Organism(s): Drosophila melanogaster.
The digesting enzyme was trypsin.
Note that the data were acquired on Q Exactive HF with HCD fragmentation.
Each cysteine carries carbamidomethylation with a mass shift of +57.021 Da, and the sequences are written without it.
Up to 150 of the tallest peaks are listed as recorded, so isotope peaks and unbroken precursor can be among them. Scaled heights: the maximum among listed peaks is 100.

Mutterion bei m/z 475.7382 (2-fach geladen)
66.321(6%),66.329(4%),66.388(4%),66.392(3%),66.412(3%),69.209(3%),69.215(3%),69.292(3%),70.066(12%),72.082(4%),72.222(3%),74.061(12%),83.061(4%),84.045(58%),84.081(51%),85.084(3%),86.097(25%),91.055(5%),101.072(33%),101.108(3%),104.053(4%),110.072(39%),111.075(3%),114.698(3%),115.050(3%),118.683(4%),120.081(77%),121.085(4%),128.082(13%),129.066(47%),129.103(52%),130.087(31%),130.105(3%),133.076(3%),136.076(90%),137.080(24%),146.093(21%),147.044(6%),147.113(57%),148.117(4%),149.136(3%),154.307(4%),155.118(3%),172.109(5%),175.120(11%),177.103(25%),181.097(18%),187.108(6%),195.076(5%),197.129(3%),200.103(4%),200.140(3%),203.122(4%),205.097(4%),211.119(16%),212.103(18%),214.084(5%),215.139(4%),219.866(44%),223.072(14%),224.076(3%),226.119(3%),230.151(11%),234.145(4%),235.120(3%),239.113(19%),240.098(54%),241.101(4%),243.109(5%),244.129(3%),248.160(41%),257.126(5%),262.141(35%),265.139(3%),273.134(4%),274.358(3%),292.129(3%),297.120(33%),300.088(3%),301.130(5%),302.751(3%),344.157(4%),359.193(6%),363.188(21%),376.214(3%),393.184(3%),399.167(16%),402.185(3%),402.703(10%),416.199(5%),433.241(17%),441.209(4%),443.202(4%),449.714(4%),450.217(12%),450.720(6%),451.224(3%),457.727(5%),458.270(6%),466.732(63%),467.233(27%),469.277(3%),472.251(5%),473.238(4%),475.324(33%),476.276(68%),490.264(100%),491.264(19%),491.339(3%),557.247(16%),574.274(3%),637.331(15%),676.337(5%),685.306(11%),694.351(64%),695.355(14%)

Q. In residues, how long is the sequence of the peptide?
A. It has 9 residues.

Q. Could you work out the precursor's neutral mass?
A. 949.462 Da, where the mass equals 2 times (m/z − 1.00728).

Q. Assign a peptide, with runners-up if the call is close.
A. QQGFGGQTK
Confidence: confident, 99%

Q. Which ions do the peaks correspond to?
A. 147.11 y1, 248.16 y2, 433.24 y4, 490.26 y5, 637.33 y6, 694.35 y7, 257.13 b2, 129.10 y1-H2O, 130.09 y1-NH3, 230.15 y2-H2O, 359.19 y3-NH3, 472.25 y5-H2O, 473.24 y5-NH3, 676.34 y7-H2O, 402.70 y8-H2O^2+, 239.11 b2-H2O, 240.10 b2-NH3, 297.12 b3-NH3, 443.20 b4-H2O, 557.25 b6-H2O, 685.31 b7-H2O, 101.07 a1, 466.73 prec-H2O^2+, 115.05 int GG, 177.10 int GF-CO, 205.10 int GF, 243.11 int GGQ, 344.16 int GGQT, 74.06 T immonium, 84.05 Q-NH3 immonium, 84.08 K-NH3 immonium, 101.11 K immonium, 120.08 F immonium, 85.08 K-NH3 immonium isotope, 121.09 F immonium isotope, 130.11 y1-H2O isotope, 148.12 y1 isotope, 241.10 b2-NH3 isotope, 467.23 prec-H2O^2+ isotope, 491.26 y5 isotope, 695.36 y7 isotope

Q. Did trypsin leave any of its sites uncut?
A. None.

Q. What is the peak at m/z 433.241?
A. The signal at m/z 433.241 is annotated y4: the last 4 residues (GQTK), charge 1+.

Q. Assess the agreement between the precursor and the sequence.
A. The theoretical value, m/z 475.7381, yields a relative error of +0.1 ppm.

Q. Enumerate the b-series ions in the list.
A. b2.